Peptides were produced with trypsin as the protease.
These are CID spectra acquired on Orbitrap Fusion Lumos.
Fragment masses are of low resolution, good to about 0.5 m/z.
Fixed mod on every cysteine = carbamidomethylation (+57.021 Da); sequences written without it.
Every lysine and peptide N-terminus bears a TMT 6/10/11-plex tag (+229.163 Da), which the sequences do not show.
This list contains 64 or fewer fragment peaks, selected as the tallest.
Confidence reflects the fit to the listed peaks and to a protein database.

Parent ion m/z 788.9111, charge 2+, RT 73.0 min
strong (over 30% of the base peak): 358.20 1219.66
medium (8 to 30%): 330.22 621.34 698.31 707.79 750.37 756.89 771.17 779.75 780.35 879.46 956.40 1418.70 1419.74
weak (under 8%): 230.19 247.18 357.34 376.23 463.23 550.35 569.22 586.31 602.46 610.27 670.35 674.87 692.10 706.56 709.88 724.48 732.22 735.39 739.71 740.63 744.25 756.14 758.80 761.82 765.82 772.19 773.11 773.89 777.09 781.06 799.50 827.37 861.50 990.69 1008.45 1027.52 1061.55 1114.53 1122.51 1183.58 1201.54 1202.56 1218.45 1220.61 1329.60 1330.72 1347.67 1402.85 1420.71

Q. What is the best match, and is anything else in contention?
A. QPNEEEASSK (0.99)

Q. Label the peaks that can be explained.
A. a1 330.22, b1 358.20, y1 376.23, y2 463.23, y3 550.35, y9 2+ 610.27, y4 621.34, a4 670.35, b4 698.31, y5 750.37, precursor-H2O 2+ 779.75, b5 827.37, y6-H2O 861.50, y6 879.46, b6 956.40, y7 1008.45, b7 1027.52, b8 1114.53, y8 1122.51, y9-NH3 1202.56, y9 1219.66, y9 isotope 1220.61

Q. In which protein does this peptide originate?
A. Splicing factor 3A subunit 1 (Sf3a1, D3ZQM0), residues 21 to 30.

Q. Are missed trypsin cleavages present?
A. No missed sites.

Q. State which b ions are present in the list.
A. b1, b4, b5, b6, b7 and b8.